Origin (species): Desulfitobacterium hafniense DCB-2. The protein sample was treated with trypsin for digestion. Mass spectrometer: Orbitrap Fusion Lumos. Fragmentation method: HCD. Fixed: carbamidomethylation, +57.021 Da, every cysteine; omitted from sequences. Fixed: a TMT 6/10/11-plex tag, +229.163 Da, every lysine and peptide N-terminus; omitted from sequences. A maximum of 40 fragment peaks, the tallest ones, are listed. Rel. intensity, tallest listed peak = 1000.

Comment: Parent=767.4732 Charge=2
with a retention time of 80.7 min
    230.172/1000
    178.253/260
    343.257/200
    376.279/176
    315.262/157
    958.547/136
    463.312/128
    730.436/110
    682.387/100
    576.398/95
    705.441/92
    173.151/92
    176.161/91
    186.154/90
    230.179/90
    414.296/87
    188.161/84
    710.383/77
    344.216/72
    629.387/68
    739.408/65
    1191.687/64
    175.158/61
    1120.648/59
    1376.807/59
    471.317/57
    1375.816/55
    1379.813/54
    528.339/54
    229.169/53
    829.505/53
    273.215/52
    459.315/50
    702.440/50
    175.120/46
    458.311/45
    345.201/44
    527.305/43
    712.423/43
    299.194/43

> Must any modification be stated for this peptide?
Nope.

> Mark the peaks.
| m/z | ion |
|---|---|
| 376.279 | y1 +K |
| 463.312 | y2 +S |
| 576.398 | y3 +L |
| 705.441 | y4 +E |
| 1120.648 | y9 |
| 1191.687 | y10 +A |
| 343.257 | b1 +L |
| 414.296 | b2 +A |
| 471.317 | b3 +G |
| 528.339 | b4 +G |
| 629.387 | b5 +T |
| 730.436 | b6 +T |
| 829.505 | b7 +V |
| 958.547 | b8 +E |
| 712.423 | b6-H2O |
| 315.262 | a1 |
| 702.440 | a6 |
| 230.172 | tag ion |

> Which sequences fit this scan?
#1 LAGGTTVELSK - very strong, 99%